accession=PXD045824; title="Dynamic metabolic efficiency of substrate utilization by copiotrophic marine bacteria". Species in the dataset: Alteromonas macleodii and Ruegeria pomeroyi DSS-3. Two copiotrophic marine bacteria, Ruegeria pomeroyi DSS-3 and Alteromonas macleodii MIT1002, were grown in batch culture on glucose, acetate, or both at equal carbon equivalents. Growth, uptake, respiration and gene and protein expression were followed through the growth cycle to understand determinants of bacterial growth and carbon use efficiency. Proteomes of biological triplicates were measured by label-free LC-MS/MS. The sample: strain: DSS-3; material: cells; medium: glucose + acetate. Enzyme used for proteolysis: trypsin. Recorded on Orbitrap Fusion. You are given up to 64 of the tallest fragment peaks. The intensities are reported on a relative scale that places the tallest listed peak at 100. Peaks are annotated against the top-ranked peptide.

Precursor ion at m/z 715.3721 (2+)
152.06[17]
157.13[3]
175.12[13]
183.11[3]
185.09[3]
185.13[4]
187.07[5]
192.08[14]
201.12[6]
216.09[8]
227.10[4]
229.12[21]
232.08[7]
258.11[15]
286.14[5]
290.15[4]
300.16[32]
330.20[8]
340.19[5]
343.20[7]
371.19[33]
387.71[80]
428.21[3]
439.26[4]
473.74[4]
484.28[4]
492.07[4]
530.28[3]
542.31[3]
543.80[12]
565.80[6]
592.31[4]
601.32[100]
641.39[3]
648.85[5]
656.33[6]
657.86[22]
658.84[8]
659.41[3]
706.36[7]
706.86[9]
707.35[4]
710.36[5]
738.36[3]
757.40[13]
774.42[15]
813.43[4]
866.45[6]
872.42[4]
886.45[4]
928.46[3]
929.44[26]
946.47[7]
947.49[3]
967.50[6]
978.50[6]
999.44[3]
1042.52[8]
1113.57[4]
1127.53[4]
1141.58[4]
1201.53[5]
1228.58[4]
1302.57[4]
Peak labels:
| m/z | ion |
|---|---|
| 157.13 | internal AI-CO |
| 185.13 | internal AI |
| 187.07 | internal DA |
| 201.12 | a2 |
| 229.12 | b2 |
| 258.11 | internal DAA |
| 286.14 | internal IGD |
| 290.15 | y2 |
| 300.16 | b3 |
| 343.20 | a4 |
| 371.19 | b4 |
| 387.71 | y7++ |
| 473.74 | y9++ |
| 484.28 | b5 |
| 530.28 | y10++ |
| 542.31 | y4-NH3 |
| 565.80 | y11++ |
| 592.31 | y12-H2O++ |
| 601.32 | y12++ |
| 648.85 | b13++ |
| 658.84 | y13++ |
| 706.36 | precursor-H2O++ |
| 706.86 | precursor-NH3++ |
| 757.40 | y7-NH3 |
| 774.42 | y7 |
| 872.42 | y8-NH3 |
| 928.46 | y9-H2O |
| 929.44 | y9-NH3 |
| 946.47 | y9 |
| 1042.52 | y10-NH3 |
| 1113.57 | y11-NH3 |
Top candidate: IDAAIGDGSALRRD
How sure: 0.99
Chemical formula: C58H100N20O22; Theoretical neutral mass: 1428.7321 Da; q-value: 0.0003; Precursor neutral mass: 1428.730 Da